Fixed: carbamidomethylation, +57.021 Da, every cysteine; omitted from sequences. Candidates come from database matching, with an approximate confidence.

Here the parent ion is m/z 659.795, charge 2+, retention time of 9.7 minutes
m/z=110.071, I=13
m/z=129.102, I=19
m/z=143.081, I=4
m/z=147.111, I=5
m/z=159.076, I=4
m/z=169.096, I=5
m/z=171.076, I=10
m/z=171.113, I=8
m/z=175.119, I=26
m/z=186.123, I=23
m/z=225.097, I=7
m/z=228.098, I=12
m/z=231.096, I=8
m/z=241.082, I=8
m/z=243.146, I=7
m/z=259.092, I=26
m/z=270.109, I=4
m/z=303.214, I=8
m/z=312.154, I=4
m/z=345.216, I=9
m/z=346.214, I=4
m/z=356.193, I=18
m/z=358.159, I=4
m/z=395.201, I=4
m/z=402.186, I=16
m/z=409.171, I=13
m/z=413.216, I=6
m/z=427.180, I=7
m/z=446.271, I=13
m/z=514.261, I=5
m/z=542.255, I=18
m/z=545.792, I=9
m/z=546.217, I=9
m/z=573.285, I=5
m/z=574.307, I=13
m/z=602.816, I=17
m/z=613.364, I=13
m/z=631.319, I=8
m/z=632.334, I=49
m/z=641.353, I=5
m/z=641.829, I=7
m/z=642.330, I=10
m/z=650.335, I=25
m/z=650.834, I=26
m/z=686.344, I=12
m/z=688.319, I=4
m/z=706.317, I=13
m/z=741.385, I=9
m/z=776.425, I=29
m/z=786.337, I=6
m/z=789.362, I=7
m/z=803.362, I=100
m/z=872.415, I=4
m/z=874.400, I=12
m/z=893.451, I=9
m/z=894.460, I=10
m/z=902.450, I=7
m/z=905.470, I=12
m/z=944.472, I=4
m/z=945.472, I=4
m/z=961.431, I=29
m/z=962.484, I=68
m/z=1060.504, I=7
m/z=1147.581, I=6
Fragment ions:
* 175.119 = y1
* 706.317 = y8
* 803.362 = y9
* 402.186 = y9++
* 874.400 = y10
* 961.431 = y11
* 1060.504 = y12
* 259.092 = b2
* 358.159 = b3
* 786.337 = y9-NH3
* 241.082 = b2-H2O
* 427.180 = b4-H2O
* 231.096 = a2
Peptide call: EEVSAPGGGSGSER
Confidence: good, 90%
Intensity explained: 30%; Taxon: Bos taurus; Neutral mass: 1317.575 Da; Order taken from the database: G7-E13

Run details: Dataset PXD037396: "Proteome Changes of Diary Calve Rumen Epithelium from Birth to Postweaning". Sample from Bos taurus. Experimental condition: strain: Holstein; material: rumen epithelium. The proteins were cleaved with trypsin. Which instrument and fragmentation? Q Exactive HF and HCD.